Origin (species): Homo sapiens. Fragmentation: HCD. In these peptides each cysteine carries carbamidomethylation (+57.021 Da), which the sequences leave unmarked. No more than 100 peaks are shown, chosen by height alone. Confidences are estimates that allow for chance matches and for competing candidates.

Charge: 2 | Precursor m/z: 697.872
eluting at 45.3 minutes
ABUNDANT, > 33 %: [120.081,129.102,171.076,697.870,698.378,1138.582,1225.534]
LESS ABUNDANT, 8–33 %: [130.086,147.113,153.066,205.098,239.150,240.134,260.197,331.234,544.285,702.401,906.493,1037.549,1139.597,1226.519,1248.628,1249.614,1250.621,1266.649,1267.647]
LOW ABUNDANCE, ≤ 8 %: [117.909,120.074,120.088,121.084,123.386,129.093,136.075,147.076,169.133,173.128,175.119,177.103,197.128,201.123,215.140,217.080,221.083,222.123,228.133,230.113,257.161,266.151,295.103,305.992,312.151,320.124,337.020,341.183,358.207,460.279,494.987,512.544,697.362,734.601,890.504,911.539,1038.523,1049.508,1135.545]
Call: KQTMGFLEEALK (prob. 0.99)
Mods: none; Monoisotopic mass: 1393.7275 Da; Bond coverage: 9 of 11; Protein: Exocyst complex component 8 (EXOC8, Q8IYI6); Location: 622-633; Species: Homo sapiens; Precursor neutral mass: 1393.729 Da; Order not fixed by the main ion series: G5-F6, L7-E8
Labelled peaks: 129.102 -> y1-H2O, 1138.582 -> y10, 697.870 -> prec++, 120.081 -> immonium F, 906.493 -> y8, 1249.614 -> y11-NH3, 147.113 -> y1, 239.150 -> b2-H2O, 240.134 -> b2-NH3, 1266.649 -> y11, 1267.647 -> y11 iso1, 331.234 -> y3, 130.086 -> y1-NH3, 702.401 -> y6, 1248.628 -> b11, 1250.621 -> y11-NH3 iso1, 205.098 -> int(GF), 260.197 -> y2, 1135.545 -> b10, 341.183 -> b3-NH3, 460.279 -> y4, 230.113 -> int(QT), 257.161 -> b2, 358.207 -> b3, 121.084 -> immonium F iso1, 177.103 -> int(GF-CO)